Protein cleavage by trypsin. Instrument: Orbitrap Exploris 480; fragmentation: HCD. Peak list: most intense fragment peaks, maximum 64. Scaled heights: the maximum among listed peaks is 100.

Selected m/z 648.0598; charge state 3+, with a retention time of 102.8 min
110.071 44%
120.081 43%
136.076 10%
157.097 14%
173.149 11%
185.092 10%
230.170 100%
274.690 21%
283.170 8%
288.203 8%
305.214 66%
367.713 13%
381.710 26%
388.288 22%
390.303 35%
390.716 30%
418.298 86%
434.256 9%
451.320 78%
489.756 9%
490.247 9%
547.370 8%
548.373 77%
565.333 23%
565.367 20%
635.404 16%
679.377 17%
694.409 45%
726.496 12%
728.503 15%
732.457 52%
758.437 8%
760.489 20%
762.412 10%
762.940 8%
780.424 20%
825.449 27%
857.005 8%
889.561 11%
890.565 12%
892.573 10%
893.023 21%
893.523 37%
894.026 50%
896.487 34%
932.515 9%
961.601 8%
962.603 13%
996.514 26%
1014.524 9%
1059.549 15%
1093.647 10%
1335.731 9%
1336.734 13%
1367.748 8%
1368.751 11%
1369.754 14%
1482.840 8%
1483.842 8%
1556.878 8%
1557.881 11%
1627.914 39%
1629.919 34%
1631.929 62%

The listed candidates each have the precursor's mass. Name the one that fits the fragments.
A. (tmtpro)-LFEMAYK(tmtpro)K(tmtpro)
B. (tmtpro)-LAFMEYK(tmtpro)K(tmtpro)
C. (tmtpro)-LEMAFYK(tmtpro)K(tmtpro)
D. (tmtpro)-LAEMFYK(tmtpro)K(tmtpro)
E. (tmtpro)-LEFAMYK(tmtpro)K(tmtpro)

A ((tmtpro)-LFEMAYK(tmtpro)K(tmtpro)). The counts of b and y ions that match are 8 for A, 5 for B, 5 for C, 5 for D and 6 for E.

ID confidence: very high
Matched peaks: 451.320 [y1 +K(tmtpro)] | 762.940 [y7²⁺] | 418.298 [b1 +(tmtpro)-L] | 565.367 [b2 +F] | 694.409 [b3 +E] | 825.449 [b4 +M] | 896.487 [b5 +A] | 1059.549 [b6 +Y] | 390.303 [a1] | 120.081 [F immonium] | 136.076 [Y immonium] | 305.214 [whole tag]
Looks chimeric with: (tmtpro)-IM(ox)NTFSVVPSPK(tmtpro)/3 at m/z 648.71, with 548.373 [y2] | 565.333 [b2] | 635.404 [y3] | 679.377 [b3] | 732.457 [y4] | 780.424 [b4] | 1014.524 [b6]